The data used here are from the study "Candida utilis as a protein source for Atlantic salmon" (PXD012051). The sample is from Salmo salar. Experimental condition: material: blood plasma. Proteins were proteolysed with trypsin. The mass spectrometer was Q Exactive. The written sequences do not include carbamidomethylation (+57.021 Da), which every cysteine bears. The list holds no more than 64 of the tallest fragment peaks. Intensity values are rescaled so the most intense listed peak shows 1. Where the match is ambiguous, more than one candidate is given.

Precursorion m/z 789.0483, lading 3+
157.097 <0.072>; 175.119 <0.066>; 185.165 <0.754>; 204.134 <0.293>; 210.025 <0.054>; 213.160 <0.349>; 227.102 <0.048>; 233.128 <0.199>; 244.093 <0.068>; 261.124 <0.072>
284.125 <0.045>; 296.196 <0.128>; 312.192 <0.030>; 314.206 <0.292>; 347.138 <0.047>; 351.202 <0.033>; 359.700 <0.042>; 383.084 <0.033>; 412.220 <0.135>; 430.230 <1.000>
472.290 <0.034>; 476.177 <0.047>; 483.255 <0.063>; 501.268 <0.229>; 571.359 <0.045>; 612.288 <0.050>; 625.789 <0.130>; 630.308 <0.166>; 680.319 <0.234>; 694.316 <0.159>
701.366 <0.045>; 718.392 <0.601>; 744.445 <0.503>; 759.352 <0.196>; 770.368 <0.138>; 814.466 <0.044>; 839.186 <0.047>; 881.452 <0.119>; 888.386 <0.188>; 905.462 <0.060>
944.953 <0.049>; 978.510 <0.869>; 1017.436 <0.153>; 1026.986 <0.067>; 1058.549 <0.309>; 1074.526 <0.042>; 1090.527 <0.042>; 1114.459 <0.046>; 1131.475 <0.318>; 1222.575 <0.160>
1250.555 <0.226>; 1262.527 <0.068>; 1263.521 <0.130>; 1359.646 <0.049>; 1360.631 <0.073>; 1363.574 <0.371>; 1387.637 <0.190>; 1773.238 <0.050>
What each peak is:
| m/z | ion |
|---|---|
| 175.119 | y1 |
| 312.192 | int. PLT |
| 359.700 | y6^2+ |
| 625.789 | b10^2+ |
| 694.316 | b11^2+ |
| 701.366 | y6-NH3 |
| 718.392 | y6 |
| 770.368 | b6 |
| 881.452 | y7 |
| 944.953 | y15^2+ |
| 978.510 | y8 |
| 1090.527 | y17^2+ |
| 1222.575 | a10 |
| 1250.555 | b10 |
| 1387.637 | b11 |
Matches:
- GQQYHRPYGYHPYPLTMTR [90%]
Modifications: none | Molecular formula: C108H153N31O28S | Monoisotopic mass: 2364.1222 Da | Bond coverage: 8 of 18 | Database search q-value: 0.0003 | Protein match: Alpha-2-macroglobulin (LOC106612537, A0ABM3FAY5) | Protein positions: 706-724 | Organism: Salmo salar | Stretches of unproven order: G1-Q2, Q3-Y4, H5-R6, P7-Y10, P14-T18